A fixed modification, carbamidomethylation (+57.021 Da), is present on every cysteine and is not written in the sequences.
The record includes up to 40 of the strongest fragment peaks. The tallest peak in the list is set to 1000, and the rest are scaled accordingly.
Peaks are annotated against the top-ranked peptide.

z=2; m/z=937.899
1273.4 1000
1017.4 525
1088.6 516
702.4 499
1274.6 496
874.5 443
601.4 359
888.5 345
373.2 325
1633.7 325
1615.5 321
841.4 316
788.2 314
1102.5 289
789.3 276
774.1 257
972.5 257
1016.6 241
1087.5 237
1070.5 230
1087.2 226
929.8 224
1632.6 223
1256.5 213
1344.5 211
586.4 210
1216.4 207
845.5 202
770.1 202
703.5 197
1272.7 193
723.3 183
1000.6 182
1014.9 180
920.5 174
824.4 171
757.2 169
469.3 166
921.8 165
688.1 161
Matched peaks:
y7+ 702.4
y6+ 601.4
y3+ 373.2
b9-H2O+ 841.4
b8+ 788.2
b11+ 1102.5
y10+ 1016.6
y11+ 1087.5
y11-NH3+ 1070.5
parent-NH3++ 929.8
b13-H2O+ 1256.5
y7+ 13C 703.5
y13+ 1272.7
y15++ 723.3
Call: ADDETAGQAENATGNGEPK
Est. probability: 90%
Modifications: none; Chemical formula: C73H115N23O35; Theoretical neutral mass: 1873.7926 Da; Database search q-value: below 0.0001; Protein match: CSD domain-containing protein (AB1Y20_000256, A0AB34K7L4); Residues: 107-125; Taxon: Prymnesium parvum; Residues whose order the peaks leave open: A1-E4, T5-A6, G7-Q8, E10-N11, G14-G16, E17-K19

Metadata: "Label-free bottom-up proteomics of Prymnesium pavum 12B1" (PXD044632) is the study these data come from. Source species: Prymnesium parvum. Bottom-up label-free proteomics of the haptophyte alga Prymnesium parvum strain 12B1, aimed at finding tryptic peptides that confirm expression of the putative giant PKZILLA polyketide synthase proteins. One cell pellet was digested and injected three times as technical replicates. Peptides were generated by digestion with trypsin. Recorded with CID fragmentation (instrument: Orbitrap Fusion). Fragment tolerance: 0.5 m/z.